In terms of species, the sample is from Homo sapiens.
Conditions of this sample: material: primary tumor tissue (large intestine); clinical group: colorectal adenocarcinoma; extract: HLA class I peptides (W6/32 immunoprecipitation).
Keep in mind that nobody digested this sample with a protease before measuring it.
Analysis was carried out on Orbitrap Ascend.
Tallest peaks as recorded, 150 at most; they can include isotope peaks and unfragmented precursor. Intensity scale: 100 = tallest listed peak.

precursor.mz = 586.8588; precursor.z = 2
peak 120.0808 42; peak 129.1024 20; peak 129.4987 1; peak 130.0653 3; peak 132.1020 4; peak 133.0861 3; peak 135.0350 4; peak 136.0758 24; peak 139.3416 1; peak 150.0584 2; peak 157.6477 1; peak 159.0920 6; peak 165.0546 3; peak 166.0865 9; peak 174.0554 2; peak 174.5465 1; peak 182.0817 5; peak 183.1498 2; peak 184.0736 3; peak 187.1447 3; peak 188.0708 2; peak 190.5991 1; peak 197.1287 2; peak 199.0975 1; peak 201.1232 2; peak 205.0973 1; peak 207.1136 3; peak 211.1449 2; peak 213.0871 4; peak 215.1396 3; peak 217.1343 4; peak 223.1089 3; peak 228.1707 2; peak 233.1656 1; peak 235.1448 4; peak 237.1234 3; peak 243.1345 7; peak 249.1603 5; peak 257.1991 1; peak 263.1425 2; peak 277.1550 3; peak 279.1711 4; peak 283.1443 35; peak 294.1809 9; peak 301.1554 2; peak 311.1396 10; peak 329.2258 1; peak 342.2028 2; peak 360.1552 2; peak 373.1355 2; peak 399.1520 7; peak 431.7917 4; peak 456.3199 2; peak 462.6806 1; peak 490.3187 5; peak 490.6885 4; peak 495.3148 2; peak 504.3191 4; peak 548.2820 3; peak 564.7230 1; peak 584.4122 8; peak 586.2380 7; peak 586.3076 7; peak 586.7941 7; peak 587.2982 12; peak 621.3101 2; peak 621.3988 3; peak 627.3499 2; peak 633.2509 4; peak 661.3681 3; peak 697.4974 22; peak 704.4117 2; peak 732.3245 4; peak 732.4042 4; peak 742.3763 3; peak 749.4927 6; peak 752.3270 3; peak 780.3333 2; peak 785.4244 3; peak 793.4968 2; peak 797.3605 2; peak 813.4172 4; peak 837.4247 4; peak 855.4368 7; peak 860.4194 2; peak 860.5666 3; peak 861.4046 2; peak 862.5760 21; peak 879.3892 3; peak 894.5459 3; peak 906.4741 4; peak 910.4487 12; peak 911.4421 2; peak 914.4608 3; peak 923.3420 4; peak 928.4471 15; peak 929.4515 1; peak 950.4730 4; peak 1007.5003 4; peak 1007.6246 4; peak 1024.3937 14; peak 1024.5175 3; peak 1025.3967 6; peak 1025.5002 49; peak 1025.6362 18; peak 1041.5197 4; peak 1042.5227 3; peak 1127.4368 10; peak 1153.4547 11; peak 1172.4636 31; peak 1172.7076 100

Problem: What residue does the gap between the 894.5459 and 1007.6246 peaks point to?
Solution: The spacing of 113.0787 matches leucine or isoleucine (L/I), whose residue mass is 113.0841.

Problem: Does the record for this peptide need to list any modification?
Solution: No reportable modification.

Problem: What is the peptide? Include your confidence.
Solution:
1. FYLKKLTLF (prob. 99%)

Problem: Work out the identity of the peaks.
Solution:
m/z 166.0865: y1+
m/z 279.1711: y2+
m/z 621.3988: y5+
m/z 749.4927: y6+
m/z 862.5760: y7+
m/z 431.7917: y7++
m/z 1025.6362: y8+
m/z 311.1396: b2+
m/z 793.4968: b6+
m/z 894.5459: b7+
m/z 1007.6246: b8+
m/z 504.3191: b8++
m/z 495.3148: b8-H2O++
m/z 283.1443: a2+
m/z 1172.7076: p+
m/z 456.3199: internal KLTL
m/z 120.0808: Imm-F
m/z 136.0758: Imm-Y